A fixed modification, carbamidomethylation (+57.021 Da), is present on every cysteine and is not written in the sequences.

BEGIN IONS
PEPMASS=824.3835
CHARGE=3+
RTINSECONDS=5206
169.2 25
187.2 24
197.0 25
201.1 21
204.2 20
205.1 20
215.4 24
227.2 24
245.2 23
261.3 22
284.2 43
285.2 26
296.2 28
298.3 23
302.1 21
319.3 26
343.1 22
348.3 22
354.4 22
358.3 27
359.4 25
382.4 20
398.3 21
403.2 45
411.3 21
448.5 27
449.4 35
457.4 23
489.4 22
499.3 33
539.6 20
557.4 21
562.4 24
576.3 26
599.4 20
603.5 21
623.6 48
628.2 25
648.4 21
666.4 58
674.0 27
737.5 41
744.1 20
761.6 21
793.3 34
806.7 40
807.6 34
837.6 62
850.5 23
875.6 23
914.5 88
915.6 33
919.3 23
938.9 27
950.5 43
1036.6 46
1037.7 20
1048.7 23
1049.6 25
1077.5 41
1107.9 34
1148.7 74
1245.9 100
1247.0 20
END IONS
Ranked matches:
1. RDNLGAGTEYASEADALAAFDEGK | 0.98
Chemical formula: C104H159N29O41
Calculated monoisotopic mass: 2470.1248 Da
Precursor mass error: +1.6 ppm
Intensity explained: 34%
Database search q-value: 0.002
Protein match: DNA-directed RNA polymerase subunit beta' (rpoC, Q9RVW0)
Position in protein: 814-837
Organism: Deinococcus radiodurans
Residues the ladder does not order: R1-L4, G5-E9, S12-A14, D15-A16, F20-E22, G23-K24
Ion assignments: y2+ at 204.2; y5++ at 298.3; y6+ at 666.4; y7+ at 737.5; y8+ at 850.5; y10+ at 1036.6; b4+ at 499.3; b9+ at 914.5; b10+ at 1077.5; b10++ at 539.6; b11+ at 1148.7; y2-NH3+ at 187.2; y6-H2O+ at 648.4; b13-H2O++ at 674.0; a3+ at 358.3; a6+ at 599.4; a10+ at 1049.6; b9+ M+1 at 915.6; y10+ M+1 at 1037.7

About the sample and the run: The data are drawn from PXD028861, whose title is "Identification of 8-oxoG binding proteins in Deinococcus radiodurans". The material is from Deinococcus radiodurans R1 = ATCC 13939 = DSM 20539. Peptides were produced with trypsin as the protease. The experiment used HCD for fragmentation. The fragment scans are low resolution (about ±0.5 m/z).